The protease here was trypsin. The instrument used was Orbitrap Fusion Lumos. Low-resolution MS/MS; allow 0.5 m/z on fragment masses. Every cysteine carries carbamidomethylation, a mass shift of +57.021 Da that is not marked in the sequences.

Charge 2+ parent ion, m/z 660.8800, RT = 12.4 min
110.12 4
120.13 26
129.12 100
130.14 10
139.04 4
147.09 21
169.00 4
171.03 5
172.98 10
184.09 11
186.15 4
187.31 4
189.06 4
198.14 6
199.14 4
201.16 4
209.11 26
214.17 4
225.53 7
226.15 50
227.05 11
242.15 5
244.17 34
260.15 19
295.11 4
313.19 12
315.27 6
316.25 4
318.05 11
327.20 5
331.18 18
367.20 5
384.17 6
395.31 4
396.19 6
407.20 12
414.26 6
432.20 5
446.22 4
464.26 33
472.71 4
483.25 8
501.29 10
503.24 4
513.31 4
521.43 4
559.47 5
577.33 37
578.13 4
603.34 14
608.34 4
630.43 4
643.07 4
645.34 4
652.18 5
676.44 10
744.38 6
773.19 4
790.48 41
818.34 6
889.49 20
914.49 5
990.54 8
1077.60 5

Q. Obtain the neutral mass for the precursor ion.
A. The calculation (m/z − 1.00728) × 2 returns 1319.745 Da.

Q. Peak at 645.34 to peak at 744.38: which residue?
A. A residue mass of 99.07, that of valine (V), matches the observed gap of 99.04.

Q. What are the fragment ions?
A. 120.13 imm. F, 129.12 y1-H2O, 147.09 y1, 226.15 b2-H2O, 242.15 y2-H2O, 244.17 b2, 260.15 y2, 313.19 b3-H2O, 331.18 b3, 407.20 y3, 414.26 b4-H2O, 432.20 b4, 446.22 y4-H2O, 464.26 y4, 503.24 a5, 513.31 b5-H2O, 577.33 y5, 578.13 y5 isotope, 603.34 y11^2+, 645.34 b6, 676.44 y6, 744.38 b7, 790.48 y7, 889.49 y8, 914.49 b9, 990.54 y9, 1077.60 y10

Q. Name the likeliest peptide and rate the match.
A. DKSTVNVLGFLK
Conf.: 0.99

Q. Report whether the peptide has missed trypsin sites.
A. Missed cleavages: 1; C-terminal to K2.

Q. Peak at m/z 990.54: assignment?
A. The peak at m/z 990.54 is y9: the last 9 residues (TVNVLGFLK), charge 1+.